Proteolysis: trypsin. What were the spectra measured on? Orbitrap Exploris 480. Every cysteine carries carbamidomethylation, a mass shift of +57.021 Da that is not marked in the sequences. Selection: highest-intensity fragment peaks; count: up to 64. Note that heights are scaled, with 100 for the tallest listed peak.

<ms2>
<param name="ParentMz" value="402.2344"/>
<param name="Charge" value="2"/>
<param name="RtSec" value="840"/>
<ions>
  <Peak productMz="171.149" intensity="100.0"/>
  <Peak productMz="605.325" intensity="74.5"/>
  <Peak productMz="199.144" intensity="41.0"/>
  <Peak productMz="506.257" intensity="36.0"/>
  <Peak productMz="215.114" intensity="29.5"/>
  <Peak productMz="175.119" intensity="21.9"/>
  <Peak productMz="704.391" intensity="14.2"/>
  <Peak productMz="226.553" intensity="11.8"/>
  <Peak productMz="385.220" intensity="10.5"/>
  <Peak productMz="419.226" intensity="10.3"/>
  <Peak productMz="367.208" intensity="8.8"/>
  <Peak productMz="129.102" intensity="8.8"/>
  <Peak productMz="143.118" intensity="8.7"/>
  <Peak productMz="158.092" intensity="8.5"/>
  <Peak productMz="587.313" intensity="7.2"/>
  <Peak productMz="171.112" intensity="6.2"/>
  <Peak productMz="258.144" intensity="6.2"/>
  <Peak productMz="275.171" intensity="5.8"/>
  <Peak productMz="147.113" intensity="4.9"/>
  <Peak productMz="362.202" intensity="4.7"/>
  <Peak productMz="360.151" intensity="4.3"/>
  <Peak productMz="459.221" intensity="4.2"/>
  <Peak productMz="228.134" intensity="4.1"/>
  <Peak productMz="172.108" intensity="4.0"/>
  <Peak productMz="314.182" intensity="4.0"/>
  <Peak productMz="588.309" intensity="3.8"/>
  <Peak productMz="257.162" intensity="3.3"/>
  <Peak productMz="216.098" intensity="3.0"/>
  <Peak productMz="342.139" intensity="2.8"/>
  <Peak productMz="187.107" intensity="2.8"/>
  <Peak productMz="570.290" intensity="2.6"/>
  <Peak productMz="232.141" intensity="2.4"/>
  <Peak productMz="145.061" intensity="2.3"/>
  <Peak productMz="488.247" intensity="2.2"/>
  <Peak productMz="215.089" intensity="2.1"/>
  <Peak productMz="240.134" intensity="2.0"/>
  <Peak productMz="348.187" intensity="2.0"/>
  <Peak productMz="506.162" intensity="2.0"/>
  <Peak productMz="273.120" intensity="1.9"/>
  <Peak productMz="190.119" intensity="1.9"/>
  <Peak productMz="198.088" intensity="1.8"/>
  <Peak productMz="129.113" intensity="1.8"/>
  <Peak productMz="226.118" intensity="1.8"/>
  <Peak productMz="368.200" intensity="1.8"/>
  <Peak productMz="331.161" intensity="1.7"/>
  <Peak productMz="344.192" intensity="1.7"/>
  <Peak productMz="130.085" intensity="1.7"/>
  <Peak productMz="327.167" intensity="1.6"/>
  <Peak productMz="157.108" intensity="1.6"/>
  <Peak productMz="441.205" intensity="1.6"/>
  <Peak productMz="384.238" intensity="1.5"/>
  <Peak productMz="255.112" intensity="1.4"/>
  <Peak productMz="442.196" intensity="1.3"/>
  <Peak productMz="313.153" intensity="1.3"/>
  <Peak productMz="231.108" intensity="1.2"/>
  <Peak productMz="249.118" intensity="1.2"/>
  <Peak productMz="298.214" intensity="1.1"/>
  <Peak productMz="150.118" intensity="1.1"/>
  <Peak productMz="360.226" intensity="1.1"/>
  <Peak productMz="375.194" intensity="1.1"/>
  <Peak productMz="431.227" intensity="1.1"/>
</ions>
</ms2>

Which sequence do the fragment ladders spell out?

The precursor's neutral mass is 802.454 Da, given m/z 402.2344 and charge 2+.

The y series is read from the C-terminus and starts from water plus a proton (19.018):
y1 147.113: +128.095 = K
y2 275.171: +128.058 = Q
y3 362.202: +87.031 = S
y4 419.226: +57.024 = G
y5 506.257: +87.031 = S
y6 605.325: +99.068 = V
y7 704.391: +99.066 = V
Delta (MH+ - last y): 99.07 = V

b ladder, starting at 1.007 for a proton, read from the N-terminus:
b2 199.144: +198.137 = a gap consistent with V + V
b3 298.214: +99.070 = V

The peptide matched here is VVVSGSQK; its mass is calculated as 802.455 Da.

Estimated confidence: confident
Peaks accounted for:
* 129.102 = y1-18
* 130.085 = y1-17
* 145.061 = int(SG)
* 147.113 = y1
* 171.149 = a2
* 187.107 = int(VS)
* 198.088 = int(SQ-18)
* 199.144 = b2
* 216.098 = int(SQ)
* 257.162 = y2-18
* 258.144 = y2-17
* 273.120 = int(GSQ)
* 275.171 = y2
* 298.214 = b3
* 331.161 = int(VSGS)
* 344.192 = y3-18
* 360.151 = int(SGSQ)
* 362.202 = y3
* 419.226 = y4
* 488.247 = y5-18
* 506.257 = y5
* 587.313 = y6-18
* 605.325 = y6
* 704.391 = y7